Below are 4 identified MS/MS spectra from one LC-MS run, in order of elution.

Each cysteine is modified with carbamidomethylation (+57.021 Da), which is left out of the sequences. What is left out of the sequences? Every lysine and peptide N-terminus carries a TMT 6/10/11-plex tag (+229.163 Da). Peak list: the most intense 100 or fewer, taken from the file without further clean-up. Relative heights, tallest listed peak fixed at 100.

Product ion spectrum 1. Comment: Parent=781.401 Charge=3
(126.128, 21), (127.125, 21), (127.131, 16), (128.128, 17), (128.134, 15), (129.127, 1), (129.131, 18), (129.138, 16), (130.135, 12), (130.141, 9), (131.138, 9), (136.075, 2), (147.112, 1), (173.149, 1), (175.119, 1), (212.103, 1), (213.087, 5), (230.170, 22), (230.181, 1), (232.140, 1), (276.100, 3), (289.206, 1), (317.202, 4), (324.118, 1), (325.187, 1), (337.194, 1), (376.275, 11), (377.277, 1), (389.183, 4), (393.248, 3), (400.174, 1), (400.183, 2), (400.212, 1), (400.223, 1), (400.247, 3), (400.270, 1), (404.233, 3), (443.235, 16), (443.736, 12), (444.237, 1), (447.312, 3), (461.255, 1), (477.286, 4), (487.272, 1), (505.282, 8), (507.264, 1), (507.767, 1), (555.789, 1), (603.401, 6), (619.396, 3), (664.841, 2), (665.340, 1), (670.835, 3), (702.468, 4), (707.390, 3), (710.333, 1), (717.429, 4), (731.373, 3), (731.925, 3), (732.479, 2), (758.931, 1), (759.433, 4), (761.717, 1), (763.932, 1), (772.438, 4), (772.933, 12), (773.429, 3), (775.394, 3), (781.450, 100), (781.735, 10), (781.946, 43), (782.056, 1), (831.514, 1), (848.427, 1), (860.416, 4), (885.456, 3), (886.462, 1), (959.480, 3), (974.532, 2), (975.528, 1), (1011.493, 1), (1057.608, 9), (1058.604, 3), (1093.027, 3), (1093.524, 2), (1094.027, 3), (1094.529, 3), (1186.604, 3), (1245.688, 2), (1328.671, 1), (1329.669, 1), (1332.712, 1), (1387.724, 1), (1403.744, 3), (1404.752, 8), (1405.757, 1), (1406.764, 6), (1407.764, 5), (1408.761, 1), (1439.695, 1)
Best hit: ASERPDQPPCPEEATAK at M+1
Reliability: 0.98
Fragment annotation: 230.17 -> whole tag, 127.13 -> reporter, 126.13 -> reporter, 129.13 -> reporter, 128.13 -> reporter, 129.14 -> reporter, 127.13 -> reporter, 443.24 -> b6 2+, 128.13 -> reporter, 130.14 -> reporter, 443.74 -> b6 2+ isotope, 376.28 -> y1, 131.14 -> reporter, 130.14 -> reporter, 775.39 -> precursor-NH3 3+, 447.31 -> y2, 619.40 -> y4, 885.46 -> b6, 974.53 -> y7, 664.84 -> y10 2+, 507.77 -> b7 2+ isotope, 1439.70 -> y11-NH3, 444.24 -> b6 2+ 2nd isotope, 507.26 -> b7 2+, 665.34 -> y10 2+ isotope, 886.46 -> b6 isotope, 975.53 -> y7 isotope, 1328.67 -> y10, 1329.67 -> y10 isotope, 377.28 -> y1 isotope, 129.13 -> reporter, 555.79 -> b8 2+, 337.19 -> b4 2+

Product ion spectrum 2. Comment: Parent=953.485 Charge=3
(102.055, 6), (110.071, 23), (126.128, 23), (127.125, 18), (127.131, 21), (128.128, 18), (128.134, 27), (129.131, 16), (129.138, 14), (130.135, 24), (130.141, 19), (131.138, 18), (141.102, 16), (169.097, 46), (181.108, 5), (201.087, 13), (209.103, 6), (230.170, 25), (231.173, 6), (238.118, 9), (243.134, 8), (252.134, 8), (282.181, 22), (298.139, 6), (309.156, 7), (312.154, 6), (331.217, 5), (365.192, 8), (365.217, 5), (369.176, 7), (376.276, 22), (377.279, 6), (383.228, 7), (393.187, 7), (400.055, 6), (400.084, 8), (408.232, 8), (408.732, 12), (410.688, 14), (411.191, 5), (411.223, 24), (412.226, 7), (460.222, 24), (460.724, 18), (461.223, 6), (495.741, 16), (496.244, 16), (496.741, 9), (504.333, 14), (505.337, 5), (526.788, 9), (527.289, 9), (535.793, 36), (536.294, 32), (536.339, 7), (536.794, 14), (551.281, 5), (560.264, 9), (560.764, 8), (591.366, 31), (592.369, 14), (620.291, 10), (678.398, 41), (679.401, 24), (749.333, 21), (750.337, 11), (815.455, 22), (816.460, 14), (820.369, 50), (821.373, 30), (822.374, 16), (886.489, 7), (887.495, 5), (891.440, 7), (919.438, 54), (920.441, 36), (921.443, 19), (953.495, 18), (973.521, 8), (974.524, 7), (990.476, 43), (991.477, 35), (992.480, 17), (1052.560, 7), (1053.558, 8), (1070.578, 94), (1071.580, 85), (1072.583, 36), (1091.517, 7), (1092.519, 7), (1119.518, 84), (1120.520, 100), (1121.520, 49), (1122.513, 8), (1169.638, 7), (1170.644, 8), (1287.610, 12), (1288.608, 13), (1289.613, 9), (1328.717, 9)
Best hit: TCEEAVAEPALESAVPSAHSSQK at M+2
Reliability: 0.99
Fragment annotation: 1120.52 -> b8 isotope, 1070.58 -> y8, 1071.58 -> y8 isotope, 1119.52 -> b8, 919.44 -> b6, 820.37 -> b5, 1121.52 -> b8 2nd isotope, 169.10 -> internal-PA, 990.48 -> b7, 678.40 -> y4, 1072.58 -> y8 2nd isotope, 535.79 -> y8 2+, 920.44 -> b6 isotope, 991.48 -> b7 isotope, 536.29 -> y8 2+ isotope, 591.37 -> y3, 821.37 -> b5 isotope, 128.13 -> reporter, 230.17 -> whole tag, 130.14 -> reporter, 411.22 -> internal-EPAL, 679.40 -> y4 isotope, 110.07 -> Imm-H, 126.13 -> reporter, 282.18 -> internal-PAL, 376.28 -> y1, 815.46 -> y5, 127.13 -> reporter, 749.33 -> b4, 130.14 -> reporter, 921.44 -> b6 2nd isotope, 131.14 -> reporter, 128.13 -> reporter, 127.13 -> reporter, 992.48 -> b7 2nd isotope, 129.13 -> reporter, 822.37 -> b5 2nd isotope, 141.10 -> internal-PA-CO, 592.37 -> y3 isotope, 129.14 -> reporter, 536.79 -> y8 2+ 2nd isotope, 816.46 -> y5 isotope, 504.33 -> y2, 1288.61 -> b10 isotope, 201.09 -> internal-EA, 1287.61 -> b10, 408.73 -> y5 2+ isotope, 750.34 -> b4 isotope, 620.29 -> b3, 526.79 -> y8-H2O 2+, 527.29 -> y8-H2O 2+ isotope, 1289.61 -> b10 2nd isotope, 408.23 -> y5 2+, 1053.56 -> y8-NH3, 1170.64 -> y9 isotope, 973.52 -> y7, 243.13 -> internal-LE, 412.23 -> internal-EPAL isotope, 369.18 -> internal-AEPA, 1091.52 -> a8, 974.52 -> y7 isotope, 1169.64 -> y9, 393.19 -> internal-PSAH, 886.49 -> y6, 1052.56 -> y8-H2O, 891.44 -> a6, 1092.52 -> a8 isotope, 377.28 -> y1 isotope, 209.10 -> internal-AH, 102.06 -> Imm-E, 298.14 -> internal-AEP, 231.17 -> whole tag isotope, 505.34 -> y2 isotope, 331.22 -> b1, 181.11 -> internal-AH-CO, 887.50 -> y6 isotope

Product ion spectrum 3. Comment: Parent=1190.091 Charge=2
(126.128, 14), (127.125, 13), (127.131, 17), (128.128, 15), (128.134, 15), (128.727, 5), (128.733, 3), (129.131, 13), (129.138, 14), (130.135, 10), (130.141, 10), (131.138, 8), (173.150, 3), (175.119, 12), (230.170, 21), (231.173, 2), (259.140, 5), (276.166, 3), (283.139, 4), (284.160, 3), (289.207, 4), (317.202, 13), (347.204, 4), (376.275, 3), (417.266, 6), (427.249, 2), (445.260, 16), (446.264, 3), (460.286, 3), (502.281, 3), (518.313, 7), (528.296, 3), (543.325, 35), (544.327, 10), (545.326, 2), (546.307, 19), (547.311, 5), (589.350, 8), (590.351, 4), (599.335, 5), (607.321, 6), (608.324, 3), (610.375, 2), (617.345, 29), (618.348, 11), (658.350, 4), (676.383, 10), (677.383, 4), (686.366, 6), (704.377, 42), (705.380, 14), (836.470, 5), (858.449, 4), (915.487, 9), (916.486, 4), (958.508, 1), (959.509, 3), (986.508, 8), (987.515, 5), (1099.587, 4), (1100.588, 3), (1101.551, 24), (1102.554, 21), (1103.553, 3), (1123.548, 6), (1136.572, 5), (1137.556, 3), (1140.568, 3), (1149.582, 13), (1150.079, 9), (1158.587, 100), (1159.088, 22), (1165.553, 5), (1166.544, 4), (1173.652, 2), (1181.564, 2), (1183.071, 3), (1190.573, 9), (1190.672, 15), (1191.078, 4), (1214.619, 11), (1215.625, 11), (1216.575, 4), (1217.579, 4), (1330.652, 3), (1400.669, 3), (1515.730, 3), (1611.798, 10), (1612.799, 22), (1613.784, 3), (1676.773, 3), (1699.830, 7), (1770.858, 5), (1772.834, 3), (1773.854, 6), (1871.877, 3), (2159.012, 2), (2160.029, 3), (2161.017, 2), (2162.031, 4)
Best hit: SQTASPGQIN(deam)GEGSLDM(ox)LATR
Reliability: 0.99
Species: Rattus norvegicus
Fragment annotation: 704.38 -> b5, 543.33 -> y5-CH4SO, 617.35 -> b4, 1101.55 -> y11-CH4SO, 230.17 -> whole tag, 1102.55 -> y11-CH4SO isotope, 546.31 -> b3, 127.13 -> reporter, 445.26 -> b2, 128.13 -> reporter, 128.13 -> reporter, 705.38 -> b5 isotope, 129.14 -> reporter, 126.13 -> reporter, 129.13 -> reporter, 317.20 -> b1, 127.13 -> reporter, 175.12 -> y1, 1215.63 -> b10 isotope, 618.35 -> b4 isotope, 1214.62 -> b10, 544.33 -> y5-CH4SO isotope, 130.14 -> reporter, 130.14 -> reporter, 1611.80 -> y16-CH4SO, 676.38 -> a5, 915.49 -> y9-CH4SO, 131.14 -> reporter, 589.35 -> a4, 986.51 -> b8, 518.31 -> a3, 607.32 -> y5, 417.27 -> a2, 686.37 -> b5-H2O, 547.31 -> b3 isotope, 987.52 -> b8 isotope, 1165.55 -> y11, 599.34 -> b4-H2O, 259.14 -> y2-NH3, 1216.58 -> y12-CH4SO, 347.20 -> y3, 1217.58 -> y12-CH4SO isotope, 916.49 -> y9-CH4SO isotope, 289.21 -> a1, 658.35 -> y6-CH4SO, 677.38 -> a5 isotope, 858.45 -> b7, 590.35 -> a4 isotope, 1099.59 -> b9, 283.14 -> internal-PGQ, 460.29 -> y4, 276.17 -> y2, 446.26 -> b2 isotope, 1100.59 -> b9 isotope, 1772.83 -> b16, 1103.55 -> y11-CH4SO 2nd isotope, 608.32 -> y5 isotope, 528.30 -> b3-H2O, 1181.56 -> precursor-NH3 2+, 427.25 -> b2-H2O, 231.17 -> whole tag isotope, 545.33 -> y5-CH4SO 2nd isotope, 958.51 -> a8

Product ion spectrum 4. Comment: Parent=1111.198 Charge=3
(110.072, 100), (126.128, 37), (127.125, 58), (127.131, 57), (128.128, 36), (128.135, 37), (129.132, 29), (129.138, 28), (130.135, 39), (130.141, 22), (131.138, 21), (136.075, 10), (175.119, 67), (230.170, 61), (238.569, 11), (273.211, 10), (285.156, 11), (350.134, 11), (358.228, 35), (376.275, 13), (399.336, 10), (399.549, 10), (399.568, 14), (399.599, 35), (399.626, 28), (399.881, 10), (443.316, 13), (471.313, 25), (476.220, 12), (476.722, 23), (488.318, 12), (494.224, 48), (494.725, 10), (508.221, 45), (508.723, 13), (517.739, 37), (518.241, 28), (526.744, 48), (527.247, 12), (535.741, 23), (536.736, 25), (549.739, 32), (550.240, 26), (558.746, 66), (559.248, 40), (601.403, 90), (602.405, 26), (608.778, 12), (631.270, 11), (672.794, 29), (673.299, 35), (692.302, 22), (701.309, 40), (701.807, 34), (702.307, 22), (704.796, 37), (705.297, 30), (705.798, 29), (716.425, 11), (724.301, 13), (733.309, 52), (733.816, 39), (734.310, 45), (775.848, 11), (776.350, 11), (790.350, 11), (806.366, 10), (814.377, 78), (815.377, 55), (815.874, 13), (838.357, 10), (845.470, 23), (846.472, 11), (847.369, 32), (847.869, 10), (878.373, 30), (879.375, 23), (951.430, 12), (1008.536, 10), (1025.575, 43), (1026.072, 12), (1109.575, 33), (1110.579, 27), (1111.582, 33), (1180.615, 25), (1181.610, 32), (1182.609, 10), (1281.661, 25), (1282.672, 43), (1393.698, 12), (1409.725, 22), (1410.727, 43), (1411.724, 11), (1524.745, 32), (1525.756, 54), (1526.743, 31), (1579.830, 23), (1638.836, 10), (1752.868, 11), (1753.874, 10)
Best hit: AGM(ox)EEDHTYEGLNIDQTATYEDIVTLR at M+2
Reliability: 0.95
Species: Rattus norvegicus
Fragment annotation: 110.07 -> Imm-H, 601.40 -> y5, 814.38 -> b6-CH4SO, 175.12 -> y1, 558.75 -> b8 2+, 230.17 -> whole tag, 127.13 -> reporter, 127.13 -> reporter, 815.38 -> b6-CH4SO isotope, 1525.76 -> y13 isotope, 733.31 -> b11 2+, 508.22 -> b7 2+, 1282.67 -> y11 isotope, 1410.73 -> y12 isotope, 559.25 -> b8 2+ isotope, 130.14 -> reporter, 733.82 -> b11 2+ isotope, 704.80 -> b10 2+, 128.14 -> reporter, 126.13 -> reporter, 128.13 -> reporter, 358.23 -> b2, 1109.58 -> y9, 1111.58 -> y9 2nd isotope, 549.74 -> b8-H2O 2+, 1524.75 -> y13, 1181.61 -> y10 isotope, 878.37 -> b6, 705.30 -> b10 2+ isotope, 129.13 -> reporter, 705.80 -> b10 2+ 2nd isotope, 129.14 -> reporter, 1110.58 -> y9 isotope, 550.24 -> b8-H2O 2+ isotope, 602.41 -> y5 isotope, 1180.62 -> y10, 1281.66 -> y11, 845.47 -> y7, 879.38 -> b6 isotope, 130.14 -> reporter, 1409.73 -> y12, 131.14 -> reporter, 724.30 -> b11-H2O 2+, 508.72 -> b7 2+ isotope, 951.43 -> b7-CH4SO, 488.32 -> y4, 716.43 -> y6, 846.47 -> y7 isotope, 1411.72 -> y12 2nd isotope, 285.16 -> internal-GLN, 631.27 -> b9-H2O 2+, 350.13 -> internal-YEG, 136.08 -> Imm-Y, 1182.61 -> y10 2nd isotope, 273.21 -> a1, 838.36 -> b13-NH3 2+, 1008.54 -> y8

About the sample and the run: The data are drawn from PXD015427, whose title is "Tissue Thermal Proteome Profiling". The origin of the sample is Rattus norvegicus. Proteins were subjected to digestion with trypsin. For these measurements the instrument was Q Exactive and fragmentation was done by HCD.